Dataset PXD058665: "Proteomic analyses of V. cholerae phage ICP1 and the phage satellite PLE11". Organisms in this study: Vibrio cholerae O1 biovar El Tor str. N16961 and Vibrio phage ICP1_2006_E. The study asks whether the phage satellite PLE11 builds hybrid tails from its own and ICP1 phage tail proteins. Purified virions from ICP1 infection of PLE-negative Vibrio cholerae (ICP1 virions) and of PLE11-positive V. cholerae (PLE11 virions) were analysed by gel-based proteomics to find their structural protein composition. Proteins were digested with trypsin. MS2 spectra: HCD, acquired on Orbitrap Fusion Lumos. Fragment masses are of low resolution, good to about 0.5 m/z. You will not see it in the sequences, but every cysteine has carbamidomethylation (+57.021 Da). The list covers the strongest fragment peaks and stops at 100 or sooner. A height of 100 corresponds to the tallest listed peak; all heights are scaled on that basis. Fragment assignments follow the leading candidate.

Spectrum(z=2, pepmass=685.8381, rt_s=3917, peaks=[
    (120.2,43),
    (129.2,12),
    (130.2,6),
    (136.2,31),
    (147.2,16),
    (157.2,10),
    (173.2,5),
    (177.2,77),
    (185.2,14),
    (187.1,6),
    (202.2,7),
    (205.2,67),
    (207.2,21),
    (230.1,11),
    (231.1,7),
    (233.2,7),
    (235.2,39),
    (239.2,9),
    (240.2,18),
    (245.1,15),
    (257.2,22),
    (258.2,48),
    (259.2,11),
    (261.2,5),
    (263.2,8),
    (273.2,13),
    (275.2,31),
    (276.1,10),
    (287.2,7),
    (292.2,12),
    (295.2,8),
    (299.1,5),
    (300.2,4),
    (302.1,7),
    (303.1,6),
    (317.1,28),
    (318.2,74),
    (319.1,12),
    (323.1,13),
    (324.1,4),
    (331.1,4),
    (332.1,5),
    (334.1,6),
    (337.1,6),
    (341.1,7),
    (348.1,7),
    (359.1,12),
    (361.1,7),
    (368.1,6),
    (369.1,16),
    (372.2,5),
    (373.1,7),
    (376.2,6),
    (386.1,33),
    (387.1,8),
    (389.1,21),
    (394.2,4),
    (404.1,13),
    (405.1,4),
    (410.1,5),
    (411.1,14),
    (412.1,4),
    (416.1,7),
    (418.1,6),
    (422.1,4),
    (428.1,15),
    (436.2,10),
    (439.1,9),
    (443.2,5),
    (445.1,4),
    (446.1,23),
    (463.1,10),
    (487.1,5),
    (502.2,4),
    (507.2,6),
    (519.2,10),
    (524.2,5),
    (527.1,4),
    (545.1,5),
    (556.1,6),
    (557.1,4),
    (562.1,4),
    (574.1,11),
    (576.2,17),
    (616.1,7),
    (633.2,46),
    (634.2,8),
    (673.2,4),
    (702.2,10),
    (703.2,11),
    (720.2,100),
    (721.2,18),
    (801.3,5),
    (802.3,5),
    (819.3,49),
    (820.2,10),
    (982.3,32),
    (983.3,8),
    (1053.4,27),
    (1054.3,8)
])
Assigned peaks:
120.2,imm(F)
136.2,imm(Y)
177.2,a_2
187.1,b_2-H2O
205.2,b_2
257.2,y_2-H2O
275.2,y_2
317.1,y_6^2+
318.2,b_3
361.1,a_4
386.1,y_3-H2O
389.1,b_4
404.1,y_3
405.1,y_3 M+1
502.2,y_4-NH3
519.2,y_4
524.2,a_5
527.1,y_10^2+
576.2,y_5
633.2,y_6
634.2,y_6 M+1
702.2,y_7-H2O
720.2,y_7
721.2,y_7 M+1
801.3,y_8-H2O
819.3,y_8
820.2,y_8 M+1
982.3,y_9
983.3,y_9 M+1
1053.4,y_10
1054.3,y_10 M+1
Proposed peptide: GFIAYVSGGDEQK
ID confidence: 0.99
Mods: none
Monoisotopic mass: 1369.6514 Da
Intensity explained: 56%
Bond coverage: 10 of 12
Protein match: Putative baseplate component (ORF73, F1D195)
Position in protein: 321-333
Precursor neutral mass: 1369.662 Da
Residues the ladder does not order: G1-F2, Q12-K13